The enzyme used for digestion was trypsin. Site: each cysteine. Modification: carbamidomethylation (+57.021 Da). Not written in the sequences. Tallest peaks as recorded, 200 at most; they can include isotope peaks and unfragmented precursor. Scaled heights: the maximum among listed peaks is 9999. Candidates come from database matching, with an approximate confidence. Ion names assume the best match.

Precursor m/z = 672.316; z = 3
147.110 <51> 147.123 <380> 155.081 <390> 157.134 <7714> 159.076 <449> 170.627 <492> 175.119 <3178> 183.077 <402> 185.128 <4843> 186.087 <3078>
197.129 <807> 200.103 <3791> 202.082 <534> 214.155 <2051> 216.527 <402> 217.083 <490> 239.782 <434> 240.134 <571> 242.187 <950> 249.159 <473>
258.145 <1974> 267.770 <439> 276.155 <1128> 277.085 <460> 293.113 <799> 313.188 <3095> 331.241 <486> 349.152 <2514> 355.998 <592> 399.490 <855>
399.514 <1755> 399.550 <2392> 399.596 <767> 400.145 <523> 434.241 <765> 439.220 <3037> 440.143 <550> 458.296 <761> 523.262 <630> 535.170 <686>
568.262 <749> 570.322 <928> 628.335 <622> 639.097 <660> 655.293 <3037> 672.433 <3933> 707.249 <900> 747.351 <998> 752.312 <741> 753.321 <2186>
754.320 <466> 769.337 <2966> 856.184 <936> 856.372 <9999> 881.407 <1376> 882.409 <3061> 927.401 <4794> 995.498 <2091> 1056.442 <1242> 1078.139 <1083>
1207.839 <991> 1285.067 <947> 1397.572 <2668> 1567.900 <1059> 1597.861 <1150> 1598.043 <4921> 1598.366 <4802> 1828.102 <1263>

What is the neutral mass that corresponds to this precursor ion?
Multiplying (m/z − 1.00728) by 3 gives a neutral mass of 2013.926 Da.

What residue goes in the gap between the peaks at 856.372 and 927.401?
Observed difference: 71.029. Matching residue: alanine (A). Residue mass: 71.037.

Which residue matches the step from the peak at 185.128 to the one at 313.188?
Between the peaks lies a gap of 128.060, matching glutamine (Q), for which the residue mass is 128.059.

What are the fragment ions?
157.134 a_2 | 159.076 int AS | 185.128 b_2 | 200.103 int AQ | 202.082 int SN | 217.083 int SE | 242.187 int IK | 258.145 y_2-H2O | 276.155 y_2 | 277.085 int EM[Oxidation] | 293.113 int EY | 313.188 b_3 | 439.220 y_3 | 535.170 int EEM[Oxidation]E | 568.262 y_4 | 655.293 y_5 | 752.312 y_6-NH3 | 769.337 y_6 | 856.372 y_7 | 927.401 y_8 | 1056.442 y_9 | 1397.572 y_12-CH4SO

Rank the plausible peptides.
IAQIKEEM[Oxidation]EASNSEYEK
Confidence in the match: 0.99
Probable co-eluting peptide: ANYLKDDQYGR (2+, m/z 671.82): 175.119 y_1 | 186.087 b_2 | 349.152 b_3 | 523.262 y_4 | 753.321 y_6 | 881.407 y_7